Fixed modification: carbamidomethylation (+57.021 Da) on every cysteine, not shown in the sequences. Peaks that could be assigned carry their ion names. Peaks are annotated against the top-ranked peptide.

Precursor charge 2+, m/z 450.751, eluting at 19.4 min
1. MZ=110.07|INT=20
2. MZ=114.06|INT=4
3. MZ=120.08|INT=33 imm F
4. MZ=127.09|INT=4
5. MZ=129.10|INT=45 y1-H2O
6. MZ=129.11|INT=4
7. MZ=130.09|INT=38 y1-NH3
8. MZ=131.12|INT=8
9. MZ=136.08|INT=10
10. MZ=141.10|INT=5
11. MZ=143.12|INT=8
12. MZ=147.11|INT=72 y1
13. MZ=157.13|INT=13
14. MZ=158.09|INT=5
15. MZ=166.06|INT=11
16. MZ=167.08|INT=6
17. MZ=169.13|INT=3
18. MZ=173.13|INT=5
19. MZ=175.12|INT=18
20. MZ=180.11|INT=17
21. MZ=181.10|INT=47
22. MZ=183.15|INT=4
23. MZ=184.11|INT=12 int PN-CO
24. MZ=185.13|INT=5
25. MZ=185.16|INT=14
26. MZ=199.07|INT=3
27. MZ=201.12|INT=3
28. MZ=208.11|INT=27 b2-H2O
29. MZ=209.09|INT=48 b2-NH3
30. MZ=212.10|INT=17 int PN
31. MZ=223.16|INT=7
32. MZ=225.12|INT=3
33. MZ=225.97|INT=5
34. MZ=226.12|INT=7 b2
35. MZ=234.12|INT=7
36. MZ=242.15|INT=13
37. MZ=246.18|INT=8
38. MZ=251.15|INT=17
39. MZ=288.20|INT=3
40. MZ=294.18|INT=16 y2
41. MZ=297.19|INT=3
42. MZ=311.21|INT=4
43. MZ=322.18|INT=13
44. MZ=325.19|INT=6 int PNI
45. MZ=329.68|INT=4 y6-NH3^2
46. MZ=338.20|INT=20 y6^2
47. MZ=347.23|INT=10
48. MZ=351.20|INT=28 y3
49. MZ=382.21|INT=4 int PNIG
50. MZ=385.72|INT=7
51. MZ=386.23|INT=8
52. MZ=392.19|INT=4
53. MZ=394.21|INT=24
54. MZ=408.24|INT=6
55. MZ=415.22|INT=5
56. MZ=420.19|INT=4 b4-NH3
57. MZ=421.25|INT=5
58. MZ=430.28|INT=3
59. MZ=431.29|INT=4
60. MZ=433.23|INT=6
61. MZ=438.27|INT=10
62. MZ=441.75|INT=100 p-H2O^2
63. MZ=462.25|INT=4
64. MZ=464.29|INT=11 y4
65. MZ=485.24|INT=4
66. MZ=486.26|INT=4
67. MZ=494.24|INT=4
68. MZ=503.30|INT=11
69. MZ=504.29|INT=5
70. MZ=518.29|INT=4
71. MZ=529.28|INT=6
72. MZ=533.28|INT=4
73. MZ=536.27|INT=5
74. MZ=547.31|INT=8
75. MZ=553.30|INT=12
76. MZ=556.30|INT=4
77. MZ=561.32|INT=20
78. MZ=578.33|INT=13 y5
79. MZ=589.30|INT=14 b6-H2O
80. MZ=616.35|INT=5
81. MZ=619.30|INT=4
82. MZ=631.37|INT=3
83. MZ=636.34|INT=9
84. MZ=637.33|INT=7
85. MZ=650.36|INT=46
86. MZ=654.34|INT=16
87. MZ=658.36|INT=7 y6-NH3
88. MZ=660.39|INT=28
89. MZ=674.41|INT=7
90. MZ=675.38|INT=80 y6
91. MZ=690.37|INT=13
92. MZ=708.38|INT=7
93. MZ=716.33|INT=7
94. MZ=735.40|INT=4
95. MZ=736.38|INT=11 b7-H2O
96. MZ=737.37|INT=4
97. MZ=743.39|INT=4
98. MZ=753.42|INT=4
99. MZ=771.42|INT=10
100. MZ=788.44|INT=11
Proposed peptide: QPPNIGFK
Certainty: 0.99
Mods: none | Precursor neutral mass: 899.487 Da | Residues the ladder does not order: Q1-P2

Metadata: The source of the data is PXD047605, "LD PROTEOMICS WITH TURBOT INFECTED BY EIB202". Organism of origin: Scophthalmus maximus. The sample: material: liver lipid droplets; time: 48 hours post-injection; treatment: PBS injection (control). Protein cleavage by trypsin. The peptide ions were fragmented by HCD; the mass spectrometer was Q Exactive HF.